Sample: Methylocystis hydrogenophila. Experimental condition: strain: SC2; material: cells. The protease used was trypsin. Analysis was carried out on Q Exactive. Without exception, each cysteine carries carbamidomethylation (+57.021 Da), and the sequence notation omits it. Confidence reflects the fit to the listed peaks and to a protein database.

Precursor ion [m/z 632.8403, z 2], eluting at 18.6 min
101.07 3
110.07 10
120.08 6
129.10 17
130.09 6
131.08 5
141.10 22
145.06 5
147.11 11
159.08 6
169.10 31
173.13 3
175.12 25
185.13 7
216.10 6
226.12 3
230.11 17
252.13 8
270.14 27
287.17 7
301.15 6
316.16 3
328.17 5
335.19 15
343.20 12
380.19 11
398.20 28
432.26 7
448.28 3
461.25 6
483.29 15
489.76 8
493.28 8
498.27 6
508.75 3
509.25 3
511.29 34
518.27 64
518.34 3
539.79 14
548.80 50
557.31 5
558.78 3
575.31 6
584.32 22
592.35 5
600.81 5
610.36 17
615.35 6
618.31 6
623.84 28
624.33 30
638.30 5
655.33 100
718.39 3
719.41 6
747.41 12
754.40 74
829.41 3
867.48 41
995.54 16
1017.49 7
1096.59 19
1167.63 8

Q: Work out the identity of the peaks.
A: 175.12 (y1), 461.25 (y4), 518.27 (y5), 655.33 (y6), 328.17 (y6(2+)), 754.40 (y7), 867.48 (y8), 995.54 (y9), 498.27 (y9(2+)), 1096.59 (y10), 548.80 (y10(2+)), 1167.63 (y11), 584.32 (y11(2+)), 169.10 (b2), 270.14 (b3), 398.20 (b4), 511.29 (b5), 610.36 (b6), 747.41 (b7), 638.30 (y6-NH3), 489.76 (y9-NH3(2+)), 539.79 (y10-H2O(2+)), 575.31 (y11-H2O(2+)), 252.13 (b3-H2O), 380.19 (b4-H2O), 493.28 (b5-H2O), 141.10 (a2), 483.29 (a5), 623.84 (prec-H2O(2+)), 624.33 (prec-NH3(2+)), 131.08 (int(GT-CO)), 159.08 (int(GT)), 216.10 (int(GGT)), 230.11 (int(TQ)), 301.15 (int(ATQ)), 343.20 (int(TQL)), 101.07 (Q immonium), 110.07 (H immonium)

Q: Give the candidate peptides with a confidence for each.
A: PATQLVHGGTQR
Reliability: confident, 99%

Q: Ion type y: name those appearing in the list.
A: y1, y4, y5, y6, y7, y8, y9, y10 and y11.